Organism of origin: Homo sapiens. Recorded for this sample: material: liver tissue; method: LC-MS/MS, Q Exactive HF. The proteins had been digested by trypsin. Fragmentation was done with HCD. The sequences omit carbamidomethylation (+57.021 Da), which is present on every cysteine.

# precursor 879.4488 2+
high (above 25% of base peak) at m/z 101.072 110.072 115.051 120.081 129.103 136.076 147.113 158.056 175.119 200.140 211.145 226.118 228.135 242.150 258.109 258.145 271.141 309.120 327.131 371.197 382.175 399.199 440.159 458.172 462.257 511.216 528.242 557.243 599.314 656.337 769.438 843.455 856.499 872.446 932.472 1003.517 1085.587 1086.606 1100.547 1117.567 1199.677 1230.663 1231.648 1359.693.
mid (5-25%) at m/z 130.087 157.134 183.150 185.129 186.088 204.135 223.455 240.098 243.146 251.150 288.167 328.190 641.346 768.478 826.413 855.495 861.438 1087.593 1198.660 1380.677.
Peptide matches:
1) (carb)-NLQEINAYIGHSVEK (almost certain, 99%)
Elemental formula: C76H120N22O26; Theoretical neutral mass: 1756.8744 Da; Precursor mass error: +4.9 ppm; Matched intensity: 51%; Bond coverage: 11 of 14; Protein match: Cytochrome P450 2B6 (CYP2B6, P20813); Location: 237-251; Taxon: Homo sapiens
Fragment ions:
* 101.072 = Imm-Q
* 110.072 = Imm-H
* 129.103 = y1-H2O
* 130.087 = y1-NH3
* 136.076 = Imm-Y
* 147.113 = y1
* 158.056 = b1
* 186.088 = int(NA)
* 200.140 = int(IN-CO)
* 228.135 = int(IN)
* 240.098 = int(QE-H2O)
* 242.150 = int(LQ)
* 243.146 = a2
* 258.109 = int(QE)
* 258.145 = y2-H2O
* 271.141 = b2
* 382.175 = b3-NH3
* 399.199 = b3
* 462.257 = y4
* 511.216 = b4-NH3
* 528.242 = b4
* 599.314 = y5
* 656.337 = y6
* 826.413 = b7
* 1003.517 = y9
* 1100.547 = y10-NH3
* 1117.567 = y10
* 1359.693 = y12